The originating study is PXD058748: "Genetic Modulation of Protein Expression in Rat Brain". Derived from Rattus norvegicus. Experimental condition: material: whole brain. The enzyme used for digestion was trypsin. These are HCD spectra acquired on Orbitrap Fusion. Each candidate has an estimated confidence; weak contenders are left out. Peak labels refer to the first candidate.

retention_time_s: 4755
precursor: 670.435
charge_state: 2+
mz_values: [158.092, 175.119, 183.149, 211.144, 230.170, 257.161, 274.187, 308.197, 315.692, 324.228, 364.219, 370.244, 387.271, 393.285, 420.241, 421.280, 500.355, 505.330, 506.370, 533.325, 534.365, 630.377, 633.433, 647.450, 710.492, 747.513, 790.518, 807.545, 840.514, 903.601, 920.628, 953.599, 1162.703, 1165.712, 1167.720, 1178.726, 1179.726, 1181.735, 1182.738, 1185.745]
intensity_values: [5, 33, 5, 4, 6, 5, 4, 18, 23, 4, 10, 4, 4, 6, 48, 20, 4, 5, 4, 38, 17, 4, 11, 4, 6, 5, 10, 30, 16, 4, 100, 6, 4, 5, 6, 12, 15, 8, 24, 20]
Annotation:
175.12 y1 +R
274.19 y2 +V
387.27 y3 +L
500.36 y4 +L
710.49 y6 +PI
807.55 y7 +P
920.63 y8 +L
420.24 b1 +[+304.2071]-D
533.33 b2 +L
630.38 b3 +P
840.51 b5 +PI
953.60 b6 +L
158.09 y1-NH3
257.16 y2-NH3
370.24 y3-NH3
790.52 y7-NH3
903.60 y8-NH3
505.33 a2
183.15 internal LP-CO
211.14 internal LP
308.20 internal LPP
324.23 internal PIL
421.28 internal LPPI
534.37 internal PPILL
633.43 internal PPILLV
Putative peptide: [+304.2071]-DLPPILLVR
Certainty: secure, 99%
Mods: a TMTpro tag on the N-terminus
Formula: C57[13C]7H111N13[15N]2O15
Intensity explained: 73%
Cleavages seen: 7 of 8
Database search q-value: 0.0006
Neutral mass: 1338.855 Da
Residues the ladder does not order: P4-I5